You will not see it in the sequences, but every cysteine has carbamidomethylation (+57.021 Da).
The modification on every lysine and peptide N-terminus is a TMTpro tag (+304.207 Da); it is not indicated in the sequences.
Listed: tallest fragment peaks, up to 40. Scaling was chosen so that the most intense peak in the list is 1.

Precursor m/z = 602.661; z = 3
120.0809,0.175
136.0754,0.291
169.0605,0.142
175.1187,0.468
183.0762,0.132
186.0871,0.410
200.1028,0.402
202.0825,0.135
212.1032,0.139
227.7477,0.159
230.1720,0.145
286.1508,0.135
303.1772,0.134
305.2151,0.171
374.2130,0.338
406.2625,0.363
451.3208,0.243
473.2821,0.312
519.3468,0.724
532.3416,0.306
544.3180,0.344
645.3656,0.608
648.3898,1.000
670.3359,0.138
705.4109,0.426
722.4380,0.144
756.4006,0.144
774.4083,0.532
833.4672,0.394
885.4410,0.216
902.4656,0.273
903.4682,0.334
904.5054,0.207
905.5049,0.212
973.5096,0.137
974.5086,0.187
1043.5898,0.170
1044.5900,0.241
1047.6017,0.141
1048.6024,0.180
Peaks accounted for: 175.1187 y1 | 186.0871 int(GQ) | 200.1028 int(QA) | 286.1508 y2-NH3 | 303.1772 y2 | 305.2151 intact tag | 374.2130 y3 | 406.2625 b1 | 473.2821 y4 | 519.3468 b2 | 544.3180 y5 | 645.3656 y6 | 648.3898 b3 | 705.4109 b4 | 756.4006 y7-H2O | 774.4083 y7 | 833.4672 b5 | 885.4410 y8-NH3 | 902.4656 y8 | 904.5054 b6 | 905.5049 b6+i | 973.5096 y9
Sequence: TLEGQAQETAVAQR
Assignment confidence: secure, 99%
Mods: only the fixed ones
Elemental formula: C69[13C]7H129N21[15N]2O27
Calculated mass: 1804.9604 Da
Intensity explained: 70%
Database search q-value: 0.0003
Species: Homo sapiens
Precursor neutral mass: 1804.961 Da
Order not fixed by the main ion series: none

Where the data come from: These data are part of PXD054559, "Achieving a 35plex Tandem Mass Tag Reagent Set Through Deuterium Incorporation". The sample comes from Homo sapiens. Sample conditions: material: cells. Digestion: trypsin. Tandem mass spectra were obtained by HCD.